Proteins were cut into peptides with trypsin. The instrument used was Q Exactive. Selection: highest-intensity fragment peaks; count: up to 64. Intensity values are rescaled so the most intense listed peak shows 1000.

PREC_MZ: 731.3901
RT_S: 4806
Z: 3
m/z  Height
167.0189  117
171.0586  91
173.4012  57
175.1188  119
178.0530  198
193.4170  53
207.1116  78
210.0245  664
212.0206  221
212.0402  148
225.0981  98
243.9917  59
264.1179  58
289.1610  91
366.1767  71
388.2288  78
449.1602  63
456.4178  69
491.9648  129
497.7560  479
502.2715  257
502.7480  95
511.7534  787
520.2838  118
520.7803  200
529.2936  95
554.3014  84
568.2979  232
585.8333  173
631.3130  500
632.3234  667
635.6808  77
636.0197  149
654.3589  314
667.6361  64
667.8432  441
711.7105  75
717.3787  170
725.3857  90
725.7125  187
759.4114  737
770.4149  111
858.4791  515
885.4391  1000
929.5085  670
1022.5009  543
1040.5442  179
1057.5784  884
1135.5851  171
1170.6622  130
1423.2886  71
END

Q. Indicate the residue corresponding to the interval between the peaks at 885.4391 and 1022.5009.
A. The gap amounts to 137.0618; the matching residue is histidine (H) at residue mass 137.0589.

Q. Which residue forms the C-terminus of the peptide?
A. Arginine, symbol R.

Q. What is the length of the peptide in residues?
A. It has 20 residues.

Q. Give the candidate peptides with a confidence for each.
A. TADNRVIDHIQAVKENVGGR (99%)

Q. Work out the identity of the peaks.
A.
mz,ion
175.12,y(1)
289.16,y(3)
388.23,y(4)
502.27,y(5)
631.31,y(6)
759.41,y(7)
858.48,y(8)
929.51,y(9)
1057.58,y(10)
529.29,y(10)++
1170.66,y(11)
585.83,y(11)++
654.36,y(12)++
635.68,y(17)+++
770.41,b(7)
885.44,b(8)
1022.50,b(9)
511.75,b(9)++
1135.59,b(10)
568.30,b(10)++
632.32,b(11)++
667.84,b(12)++
717.38,b(13)++
1040.54,y(10)-NH3
520.28,y(10)-H2O++
520.78,y(10)-NH3++
502.75,b(9)-H2O++
725.39,precursor-H2O+++
725.71,precursor-NH3+++
366.18,internal-IDH
636.02,y(17)+++ M+1